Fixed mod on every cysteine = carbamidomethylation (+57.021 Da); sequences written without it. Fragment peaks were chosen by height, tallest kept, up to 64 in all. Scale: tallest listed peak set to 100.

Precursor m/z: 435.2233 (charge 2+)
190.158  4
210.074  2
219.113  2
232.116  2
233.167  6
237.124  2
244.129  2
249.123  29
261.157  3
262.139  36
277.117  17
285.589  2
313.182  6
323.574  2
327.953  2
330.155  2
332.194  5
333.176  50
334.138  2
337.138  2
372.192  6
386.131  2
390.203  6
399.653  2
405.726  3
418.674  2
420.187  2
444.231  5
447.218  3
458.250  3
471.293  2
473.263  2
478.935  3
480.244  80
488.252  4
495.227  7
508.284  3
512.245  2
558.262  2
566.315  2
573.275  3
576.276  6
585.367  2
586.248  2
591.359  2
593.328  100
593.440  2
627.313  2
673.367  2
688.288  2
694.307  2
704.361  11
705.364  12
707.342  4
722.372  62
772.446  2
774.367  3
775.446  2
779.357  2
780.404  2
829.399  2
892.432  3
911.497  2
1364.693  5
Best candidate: FELFADK
Conf.: confident
Formula: C42H60N8O12 | Precursor mass error: -1.2 ppm | Intensity explained: 74% | Cleavages seen: 5 of 6 | Precursor neutral mass: 868.432 Da | Specificity: one end was not made by the enzyme
Matched peaks: 219.113 is FA internal | 244.129 is y2-H2O | 249.123 is a2 | 261.157 is LF internal | 262.139 is y2 | 277.117 is b2 | 332.194 is LFA internal | 333.176 is y3 | 334.138 is FAD internal | 372.192 is b3-H2O | 390.203 is b3 | 480.244 is y4 | 593.328 is y5 | 704.361 is y6-H2O | 722.372 is y6

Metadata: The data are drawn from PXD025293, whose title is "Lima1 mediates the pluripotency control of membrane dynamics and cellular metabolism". The sample analysed here came from Mus musculus. Conditions of this sample: treatment: proximity-dependent biotinylation of Lima1 interactors; extract: anti-biotin antibody enrichment of biotinylated peptides. Peptides were generated by digestion with trypsin. For these measurements the instrument was timsTOF Pro. Charge deconvolution was applied to those fragments whose charge was readable.